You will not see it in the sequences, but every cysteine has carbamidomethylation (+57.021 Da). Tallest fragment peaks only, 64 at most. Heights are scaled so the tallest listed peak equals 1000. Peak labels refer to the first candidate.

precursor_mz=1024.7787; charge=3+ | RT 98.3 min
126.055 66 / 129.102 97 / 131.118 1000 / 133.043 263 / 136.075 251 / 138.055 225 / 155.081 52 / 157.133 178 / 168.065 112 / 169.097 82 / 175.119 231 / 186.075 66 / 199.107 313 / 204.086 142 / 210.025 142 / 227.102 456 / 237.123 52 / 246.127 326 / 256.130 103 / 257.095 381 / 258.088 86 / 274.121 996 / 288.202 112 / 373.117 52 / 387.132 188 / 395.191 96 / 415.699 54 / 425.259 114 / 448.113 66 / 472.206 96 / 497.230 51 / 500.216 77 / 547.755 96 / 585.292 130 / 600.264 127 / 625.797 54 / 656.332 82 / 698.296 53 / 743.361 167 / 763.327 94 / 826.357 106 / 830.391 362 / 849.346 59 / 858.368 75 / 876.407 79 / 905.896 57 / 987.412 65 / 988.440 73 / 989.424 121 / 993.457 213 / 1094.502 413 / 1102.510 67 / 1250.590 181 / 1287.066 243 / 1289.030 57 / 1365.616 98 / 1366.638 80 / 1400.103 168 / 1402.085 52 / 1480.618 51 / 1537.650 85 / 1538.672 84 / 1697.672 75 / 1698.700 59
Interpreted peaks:
  175.119 y(1)
  288.202 y(2)
  425.259 y(3)
  585.292 y(4)
  656.332 y(5)
  743.361 y(6)
  830.391 y(7)
  415.699 y(7)++
  993.457 y(8)
  497.230 y(8)++
  1094.502 y(9)
  547.755 y(9)++
  1250.590 y(11)
  625.797 y(11)++
  1365.616 y(12)
  1537.650 y(14)
  849.346 y(15)++
  905.896 y(16)++
  1287.066 y(23)++
  1400.103 y(25)++
  274.121 b(2)
  500.216 b(4)
  246.127 a(2)
  169.097 internal PA
  199.107 internal PE-CO
  227.102 internal PE
  256.130 internal PAS
  258.088 internal CP
  387.132 internal CPE
  395.191 internal PEPA
  448.113 internal CGN[+0.9840]D
  472.206 internal PASSE
  600.264 internal PASSEQ
  133.043 imm(C(cam))
  136.075 imm(Y)
Shortlist:
* ICPEPASSEQYLCGN[+0.9840]DGVTYSSACHLR (confidence 0.99)
PTMs: deamidation on N15
Formula: C127H194N36O47S3
Theoretical neutral mass: 3071.3059 Da
Source protein: Follistatin (FST, P19883)
Residues: 195-221
Protein's organism: Homo sapiens
Order taken from the database: I1-C2, P3-E4, P5-Y11, G14-N15, G17-V18

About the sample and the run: Derived from Homo sapiens. The digest was prepared with trypsin. The data were collected using HCD fragmentation.